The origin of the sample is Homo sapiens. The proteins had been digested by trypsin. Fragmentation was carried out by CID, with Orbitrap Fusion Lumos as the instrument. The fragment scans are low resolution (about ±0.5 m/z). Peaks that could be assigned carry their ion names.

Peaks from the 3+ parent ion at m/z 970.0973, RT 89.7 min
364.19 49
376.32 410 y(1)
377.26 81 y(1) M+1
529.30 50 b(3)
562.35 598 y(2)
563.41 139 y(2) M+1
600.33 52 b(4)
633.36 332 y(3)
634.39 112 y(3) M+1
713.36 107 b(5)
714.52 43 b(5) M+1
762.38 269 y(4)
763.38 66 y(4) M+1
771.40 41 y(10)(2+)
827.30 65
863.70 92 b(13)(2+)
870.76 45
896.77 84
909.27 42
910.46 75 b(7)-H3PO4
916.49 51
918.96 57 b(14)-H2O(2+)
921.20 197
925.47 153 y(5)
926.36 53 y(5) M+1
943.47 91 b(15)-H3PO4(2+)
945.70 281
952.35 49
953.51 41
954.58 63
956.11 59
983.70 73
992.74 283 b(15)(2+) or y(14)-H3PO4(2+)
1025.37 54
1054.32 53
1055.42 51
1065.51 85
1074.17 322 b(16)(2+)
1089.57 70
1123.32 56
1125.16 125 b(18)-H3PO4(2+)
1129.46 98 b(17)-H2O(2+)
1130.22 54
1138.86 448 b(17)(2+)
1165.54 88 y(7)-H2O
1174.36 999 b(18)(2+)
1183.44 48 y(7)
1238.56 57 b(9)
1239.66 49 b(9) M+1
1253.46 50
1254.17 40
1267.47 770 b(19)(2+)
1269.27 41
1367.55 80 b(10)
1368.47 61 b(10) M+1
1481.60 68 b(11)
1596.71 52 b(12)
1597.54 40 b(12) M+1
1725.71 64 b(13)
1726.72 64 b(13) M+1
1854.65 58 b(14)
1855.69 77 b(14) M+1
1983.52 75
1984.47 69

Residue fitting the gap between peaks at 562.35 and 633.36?
Difference 71.01, in line with alanine (A) (residue mass 71.04).

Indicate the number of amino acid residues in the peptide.
Residue count: 20.

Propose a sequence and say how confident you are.
[TMT6plex]-ALDALNT[Phospho]DDENDEEEYEAWK[TMT6plex]
Estimated confidence: 0.99

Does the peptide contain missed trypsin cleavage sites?
No missed cleavages.

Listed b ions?
b3, b4, b5, b9, b10, b11, b12, b13, b14, b16, b17, b18 and b19.

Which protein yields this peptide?
Microfibrillar-associated protein 1 (MFAP1, P55081), residues 261 to 280.

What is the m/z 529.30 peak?
m/z 529.30 is identified as b(3), representing the first 3 residues (ALD), charge 1+.